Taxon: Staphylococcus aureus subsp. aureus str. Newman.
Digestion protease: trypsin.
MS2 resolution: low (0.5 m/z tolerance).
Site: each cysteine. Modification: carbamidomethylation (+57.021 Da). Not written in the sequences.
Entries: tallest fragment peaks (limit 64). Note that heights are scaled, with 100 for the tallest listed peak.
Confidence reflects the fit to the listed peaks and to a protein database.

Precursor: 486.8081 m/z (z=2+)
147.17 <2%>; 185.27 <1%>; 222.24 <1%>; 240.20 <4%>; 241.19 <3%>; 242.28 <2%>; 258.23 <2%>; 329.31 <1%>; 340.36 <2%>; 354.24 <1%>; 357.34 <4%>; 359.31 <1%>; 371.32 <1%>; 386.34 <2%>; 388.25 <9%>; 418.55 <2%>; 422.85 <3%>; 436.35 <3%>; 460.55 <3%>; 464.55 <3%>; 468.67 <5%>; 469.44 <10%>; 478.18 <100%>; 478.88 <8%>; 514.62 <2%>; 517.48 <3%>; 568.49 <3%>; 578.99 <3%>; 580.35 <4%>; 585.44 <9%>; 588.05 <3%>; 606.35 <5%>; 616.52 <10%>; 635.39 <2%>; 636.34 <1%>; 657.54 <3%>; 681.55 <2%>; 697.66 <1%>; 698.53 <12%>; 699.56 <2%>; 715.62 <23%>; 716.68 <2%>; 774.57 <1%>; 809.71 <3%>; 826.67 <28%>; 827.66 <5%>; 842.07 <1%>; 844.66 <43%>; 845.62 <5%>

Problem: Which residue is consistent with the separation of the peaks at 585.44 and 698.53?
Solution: The gap equals 113.09 and corresponds to leucine or isoleucine (L/I), which has a residue mass of 113.08.

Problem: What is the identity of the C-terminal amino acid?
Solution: Lysine [K].

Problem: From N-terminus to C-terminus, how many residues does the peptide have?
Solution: The peptide is 8 residues long.

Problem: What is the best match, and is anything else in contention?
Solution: KEVVELKK, probability 99%

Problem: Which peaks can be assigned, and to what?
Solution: {"y1": 147.17, "y3": 388.25, "y4": 517.48, "y5": 616.52, "y6": 715.62, "y7": 844.66, "y7++": 422.85, "b3": 357.34, "b5": 585.44, "b6": 698.53, "b7": 826.67, "b2-H2O": 240.20, "b5-NH3": 568.49, "b6-NH3": 681.55, "b7-NH3": 809.71, "precursor-H2O++": 478.18, "b6 13C": 699.56, "y6 13C": 716.68, "y7 13C": 845.62}

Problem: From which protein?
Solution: Small ribosomal subunit protein uS2 (rpsB, A6QGF6), residues 132 to 139.